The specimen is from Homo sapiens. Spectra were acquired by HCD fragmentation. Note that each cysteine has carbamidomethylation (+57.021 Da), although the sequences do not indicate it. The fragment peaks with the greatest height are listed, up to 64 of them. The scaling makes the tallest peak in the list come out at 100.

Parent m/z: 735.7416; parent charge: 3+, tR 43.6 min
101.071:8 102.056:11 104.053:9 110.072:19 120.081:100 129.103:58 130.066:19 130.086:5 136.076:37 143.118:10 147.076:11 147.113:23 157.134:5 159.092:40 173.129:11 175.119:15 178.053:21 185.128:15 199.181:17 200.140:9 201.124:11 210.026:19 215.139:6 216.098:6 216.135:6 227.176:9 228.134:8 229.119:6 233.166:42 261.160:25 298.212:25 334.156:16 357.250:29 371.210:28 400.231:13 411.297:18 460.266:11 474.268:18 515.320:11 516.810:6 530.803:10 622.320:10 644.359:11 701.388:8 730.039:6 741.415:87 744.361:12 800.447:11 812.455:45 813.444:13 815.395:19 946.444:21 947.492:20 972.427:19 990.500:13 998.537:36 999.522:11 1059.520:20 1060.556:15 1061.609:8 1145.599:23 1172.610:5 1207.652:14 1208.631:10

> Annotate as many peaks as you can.
147.11 is y1 +K, 357.25 is y3 +PL, 515.32 is y5 +SA, 644.36 is y6 +E, 741.42 is y7 +P, 371.21 is y7++, 812.46 is y8 +A, 998.54 is y9 +W, 1145.60 is y10 +F, 216.14 is b2 +SK, 701.39 is b6, 800.45 is b7 +V, 474.27 is b8++ +F, 530.80 is b9++ +I, 129.10 is y1-H2O, 130.09 is y1-NH3, 228.13 is b4-H2O++, 201.12 is internal-DL-CO, 229.12 is internal-DL, 233.17 is internal-FI-CO, 261.16 is internal-FI, 334.16 is internal-FW, 102.06 is imm E, 120.08 is imm F, 159.09 is imm W

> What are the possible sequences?
SKKEDLVFIFWAPESAPLK (confident)

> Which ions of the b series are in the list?
b2, b6, b7, b8 and b9.

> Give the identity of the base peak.
The signal at m/z 120.081 is annotated imm F: the immonium ion of phenylalanine.

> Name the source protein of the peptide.
Cofilin-1 (CFL1, P23528), residues 94 to 112 (other genes whose proteins hold it: 1).